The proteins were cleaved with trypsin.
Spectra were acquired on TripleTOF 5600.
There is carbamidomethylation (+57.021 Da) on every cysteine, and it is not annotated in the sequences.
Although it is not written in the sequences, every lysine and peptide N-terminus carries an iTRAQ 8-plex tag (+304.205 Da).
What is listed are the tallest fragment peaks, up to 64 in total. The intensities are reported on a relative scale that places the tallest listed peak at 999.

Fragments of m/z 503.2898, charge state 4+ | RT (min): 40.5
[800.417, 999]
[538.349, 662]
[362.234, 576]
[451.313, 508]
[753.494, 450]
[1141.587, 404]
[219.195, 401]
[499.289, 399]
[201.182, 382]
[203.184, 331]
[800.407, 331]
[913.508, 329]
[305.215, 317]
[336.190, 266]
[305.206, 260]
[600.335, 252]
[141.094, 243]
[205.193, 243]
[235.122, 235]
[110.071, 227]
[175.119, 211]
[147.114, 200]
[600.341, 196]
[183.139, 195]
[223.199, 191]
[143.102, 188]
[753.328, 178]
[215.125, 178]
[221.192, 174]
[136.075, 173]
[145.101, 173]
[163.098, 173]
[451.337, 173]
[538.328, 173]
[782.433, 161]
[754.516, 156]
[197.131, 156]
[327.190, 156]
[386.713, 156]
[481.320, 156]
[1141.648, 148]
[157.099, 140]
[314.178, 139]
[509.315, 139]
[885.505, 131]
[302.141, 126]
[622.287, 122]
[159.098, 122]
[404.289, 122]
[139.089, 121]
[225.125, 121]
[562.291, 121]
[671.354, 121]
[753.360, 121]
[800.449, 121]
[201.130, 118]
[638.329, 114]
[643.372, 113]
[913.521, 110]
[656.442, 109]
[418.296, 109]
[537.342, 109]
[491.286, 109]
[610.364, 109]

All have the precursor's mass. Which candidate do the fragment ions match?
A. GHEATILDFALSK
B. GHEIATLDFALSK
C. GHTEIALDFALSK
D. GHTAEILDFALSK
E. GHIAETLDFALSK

Option D, GHTAEILDFALSK. How many b and y ions match? 6 for A, 5 for B, 6 for C, 8 for D and 5 for E.

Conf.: confident
Ion assignments: [(110.071, "immonium H"), (327.190, "b4-18^2"), (336.190, "b4^2"), (362.234, "b1"), (451.313, "y1"), (499.289, "b2"), (538.349, "y2"), (600.341, "b3"), (671.354, "b10-18^2"), (800.417, "b5"), (885.505, "a6"), (913.508, "b6")]